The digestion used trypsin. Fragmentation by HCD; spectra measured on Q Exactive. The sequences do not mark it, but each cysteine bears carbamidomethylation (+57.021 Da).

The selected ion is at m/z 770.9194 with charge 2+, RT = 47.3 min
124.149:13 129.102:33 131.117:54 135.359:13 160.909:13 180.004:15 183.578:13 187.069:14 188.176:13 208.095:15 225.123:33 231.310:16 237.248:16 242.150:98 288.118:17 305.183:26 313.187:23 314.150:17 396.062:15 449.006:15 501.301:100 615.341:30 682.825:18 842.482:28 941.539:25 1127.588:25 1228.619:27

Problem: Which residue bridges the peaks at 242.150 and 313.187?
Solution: Spacing 71.037 -> alanine (A), residue mass 71.037.

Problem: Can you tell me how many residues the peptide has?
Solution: 15 residues.

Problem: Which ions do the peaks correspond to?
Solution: 305.183 (y_3 +SAK), 501.301 (y_5 +PV), 615.341 (y_6 +N), 842.482 (y_8 +NL), 941.539 (y_9 +V), 1127.588 (y_11 +GE), 242.150 (b_2 +LQ), 313.187 (b_3 +A), 129.102 (y_1-H2O), 225.123 (b_2-NH3), 187.069 (int(GE)), 288.118 (int(TGE))

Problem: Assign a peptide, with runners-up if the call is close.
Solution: LQATGEVNLNPVSAK (firm)

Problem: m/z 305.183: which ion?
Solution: That peak, m/z 305.183, is y_3: the last 3 residues (SAK), charge 1+.

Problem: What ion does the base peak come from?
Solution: m/z 501.301 is y_5: the last 5 residues (PVSAK), charge 1+.